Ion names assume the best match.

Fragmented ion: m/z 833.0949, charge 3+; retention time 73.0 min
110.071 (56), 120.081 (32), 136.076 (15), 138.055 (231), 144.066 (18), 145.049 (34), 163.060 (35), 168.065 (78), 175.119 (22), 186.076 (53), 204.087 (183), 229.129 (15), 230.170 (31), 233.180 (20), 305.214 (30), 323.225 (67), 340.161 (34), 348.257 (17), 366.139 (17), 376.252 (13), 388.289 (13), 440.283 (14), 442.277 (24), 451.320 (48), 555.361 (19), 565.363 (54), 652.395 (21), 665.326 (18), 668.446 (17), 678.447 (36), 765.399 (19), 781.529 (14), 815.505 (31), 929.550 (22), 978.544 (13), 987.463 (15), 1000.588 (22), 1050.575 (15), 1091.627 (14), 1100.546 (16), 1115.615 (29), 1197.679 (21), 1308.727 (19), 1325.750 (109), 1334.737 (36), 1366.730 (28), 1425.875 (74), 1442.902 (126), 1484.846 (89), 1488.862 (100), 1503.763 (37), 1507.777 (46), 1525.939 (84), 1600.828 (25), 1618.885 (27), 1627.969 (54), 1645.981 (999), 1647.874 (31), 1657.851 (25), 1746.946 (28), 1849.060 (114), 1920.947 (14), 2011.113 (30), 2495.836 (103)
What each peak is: y1 +R at 175.119, y4 +GPL at 442.277, y5 +L at 555.361, y6 +L at 668.446, y7 +L at 781.529, b1 +[TMTpro]-A at 376.252, a1 at 348.257, oxonium HexNAc fragment at 138.055, oxonium HexNAc fragment at 144.066, oxonium HexNAc-2H2O at 168.065, oxonium HexNAc-H2O at 186.076, oxonium HexNAc at 204.087, oxonium HexHexNAc at 366.139, Y0 at 1442.902, Y1 at 1645.981, Y2 at 1849.060, Y3 at 2011.113, cleaved tag at 305.214
Suggested sequence: [TMTpro]-AN[Glycan:HexNAc2Hex4]ATLLLGPLR
ID confidence: probable
Other candidates: n/a
Modified residues: a TMTpro tag on the N-terminus and an N-glycan of composition HexNAc2Hex4 on N2
Chemical formula: C99[13C]7H182N18[15N]2O47
Mass error: -0.5 ppm
Backbone bonds with an ion: 6 of 10
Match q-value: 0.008
From protein: Neurocan core protein (Ncan, P55067)
Position in protein: 120-130

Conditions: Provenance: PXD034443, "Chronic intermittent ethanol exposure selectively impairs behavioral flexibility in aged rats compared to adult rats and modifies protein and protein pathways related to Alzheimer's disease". In terms of species, the sample is from Rattus norvegicus. The sample: material: hippocampus; time: aged (70 weeks old at start); tmt mix: ethanol gavage and water gavage rats; fraction: 11. Digest: trypsin. The mass spectrometer was Q Exactive HF.